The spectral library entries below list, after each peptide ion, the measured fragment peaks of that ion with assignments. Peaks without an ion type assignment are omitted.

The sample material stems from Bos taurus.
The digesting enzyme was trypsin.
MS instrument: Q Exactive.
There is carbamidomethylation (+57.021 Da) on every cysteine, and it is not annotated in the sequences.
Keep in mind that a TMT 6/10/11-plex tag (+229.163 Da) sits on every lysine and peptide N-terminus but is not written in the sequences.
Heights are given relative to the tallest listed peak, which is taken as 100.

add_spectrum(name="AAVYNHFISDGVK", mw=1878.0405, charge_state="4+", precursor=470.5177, mz_array=[110.071, 120.081, 136.076, 203.066, 230.170, 233.164, 261.160, 278.114, 285.134, 301.207, 344.248, 359.249, 372.244, 376.275, 434.730, 443.242, 443.314, 475.343, 508.264, 516.776, 532.362, 573.318, 607.825, 634.375, 665.347, 674.347, 694.352, 702.858, 720.424, 748.418, 885.475], intensity_array=[65, 26, 23, 2, 21, 5, 2, 2, 2, 4, 3, 2, 25, 100, 4, 40, 5, 4, 2, 15, 3, 5, 2, 8, 2, 4, 2, 4, 3, 34, 3], assignment=["imm H", "imm F", "imm Y", "internal-SD", "intact tag", "internal-FI-CO", "internal-FI", "internal-YN", "internal-HF", "b1+", "a2+", "y1-NH3+", "b2+", "y1+", "b6-NH3++", "b6++", "a3+", "y2+", "b7-NH3++", "b7++", "y3+", "b8++", "b9-H2O++", "b4+", "b10-H2O++", "b10++", "b11-NH3++", "b11++", "a5+", "b5+", "b6+"])
Match probability: 0.99

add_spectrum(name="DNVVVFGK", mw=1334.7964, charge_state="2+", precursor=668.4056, mz_array=[120.081, 230.170, 345.197, 376.276, 431.244, 433.296, 459.240, 530.314, 558.308, 580.363, 629.383, 657.376, 659.395, 659.893, 679.433, 756.445, 778.501, 877.571, 903.511, 960.529, 991.613], intensity_array=[32, 100, 29, 55, 8, 28, 37, 33, 46, 40, 7, 52, 5, 12, 32, 31, 27, 5, 11, 4, 8], assignment=["imm F", "intact tag", "b1+", "y1+", "a2+", "y2+", "b2+", "a3+", "b3+", "y3+", "a4+", "b4+", "precursor-H2O++", "precursor-NH3++", "y4+", "b5+", "y5+", "y6+", "b6+", "b7+", "y7+"])
Match probability: 0.99